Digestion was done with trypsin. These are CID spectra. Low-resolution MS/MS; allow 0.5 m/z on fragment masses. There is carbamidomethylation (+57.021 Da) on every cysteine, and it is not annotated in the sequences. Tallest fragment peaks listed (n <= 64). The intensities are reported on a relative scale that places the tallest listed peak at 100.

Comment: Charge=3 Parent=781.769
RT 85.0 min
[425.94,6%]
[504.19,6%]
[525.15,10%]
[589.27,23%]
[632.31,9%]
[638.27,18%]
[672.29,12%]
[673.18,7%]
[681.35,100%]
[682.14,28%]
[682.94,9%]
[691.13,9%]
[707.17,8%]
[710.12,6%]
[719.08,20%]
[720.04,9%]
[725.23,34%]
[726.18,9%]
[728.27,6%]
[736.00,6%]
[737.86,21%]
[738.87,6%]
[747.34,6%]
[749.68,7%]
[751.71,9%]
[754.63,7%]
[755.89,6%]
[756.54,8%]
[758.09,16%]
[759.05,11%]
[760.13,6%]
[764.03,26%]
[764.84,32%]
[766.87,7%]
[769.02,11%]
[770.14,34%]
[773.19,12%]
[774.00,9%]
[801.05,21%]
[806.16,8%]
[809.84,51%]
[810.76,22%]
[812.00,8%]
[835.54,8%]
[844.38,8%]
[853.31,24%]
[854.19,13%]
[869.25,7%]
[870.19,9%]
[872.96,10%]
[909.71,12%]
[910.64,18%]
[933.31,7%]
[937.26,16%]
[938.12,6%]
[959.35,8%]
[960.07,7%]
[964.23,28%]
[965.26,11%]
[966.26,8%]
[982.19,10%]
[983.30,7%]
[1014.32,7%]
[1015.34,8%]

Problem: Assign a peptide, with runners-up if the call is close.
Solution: AAVALVLSGSLPSPFTISQTDLR (99%)

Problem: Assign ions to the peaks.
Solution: 504.19 -> y4; 525.15 -> b6; 589.27 -> y10^2+; 632.31 -> y5 or b14^2+; 638.27 -> b7; 681.35 -> y12^2+; 719.08 -> y6; 720.04 -> y6 iso1; 725.23 -> b8; 726.18 -> b8 iso1; 737.86 -> y13^2+; 756.54 -> b16^2+; 809.84 -> y15^2+; 853.31 -> y16^2+; 869.25 -> b10; 909.71 -> y17^2+; 933.31 -> y8; 959.35 -> y18^2+

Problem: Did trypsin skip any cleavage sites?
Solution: There are none.

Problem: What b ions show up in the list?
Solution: b6, b7, b8, b10 and b16.

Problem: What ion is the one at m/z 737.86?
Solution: It is y13^2+ at m/z 737.86: the last 13 residues (LPSPFTISQTDLR), charge 2+.